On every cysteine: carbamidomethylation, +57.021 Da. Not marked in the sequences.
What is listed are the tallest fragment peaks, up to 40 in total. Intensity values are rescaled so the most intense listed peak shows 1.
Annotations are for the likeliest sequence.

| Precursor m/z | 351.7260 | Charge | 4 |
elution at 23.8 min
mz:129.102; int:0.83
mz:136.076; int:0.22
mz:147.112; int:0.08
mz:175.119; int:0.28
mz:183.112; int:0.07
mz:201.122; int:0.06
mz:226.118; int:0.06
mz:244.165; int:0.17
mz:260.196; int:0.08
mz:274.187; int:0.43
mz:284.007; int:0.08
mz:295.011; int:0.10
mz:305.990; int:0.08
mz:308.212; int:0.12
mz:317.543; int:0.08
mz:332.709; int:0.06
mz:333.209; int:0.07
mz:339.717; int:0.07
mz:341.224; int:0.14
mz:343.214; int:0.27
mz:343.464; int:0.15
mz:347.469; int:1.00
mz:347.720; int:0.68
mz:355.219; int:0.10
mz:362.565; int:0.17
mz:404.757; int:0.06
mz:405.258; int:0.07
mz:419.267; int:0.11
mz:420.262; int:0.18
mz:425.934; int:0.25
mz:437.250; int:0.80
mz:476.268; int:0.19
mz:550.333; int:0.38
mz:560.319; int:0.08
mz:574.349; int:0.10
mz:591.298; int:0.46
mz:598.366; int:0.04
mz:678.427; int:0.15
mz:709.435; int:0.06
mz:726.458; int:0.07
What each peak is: 175.119 y1 +R, 274.187 y2 +V, 437.250 y3 +Y, 550.333 y4 +L, 678.427 y5 +K, 339.717 y5^2+, 574.349 y9^2+, 425.934 y10^3+ +K, 129.102 b2^2+ +KK, 726.458 b6, 709.435 b6-NH3, 355.219 b6-NH3^2+, 419.267 b7-NH3^2+, 347.469 precursor-NH3^4+, 136.076 imm Y, 347.720 precursor-NH3^4+ isotope
Likeliest peptide: KKKNNIKLYVR, 99%
Molecular formula: C64H114N20O15; Mass error: -1.7 ppm; Explained intensity: 66%; Backbone bonds with an ion: 7 of 10

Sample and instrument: This sample is of Homo sapiens origin. The proteins were cleaved with trypsin. MS2 fragmentation method: HCD.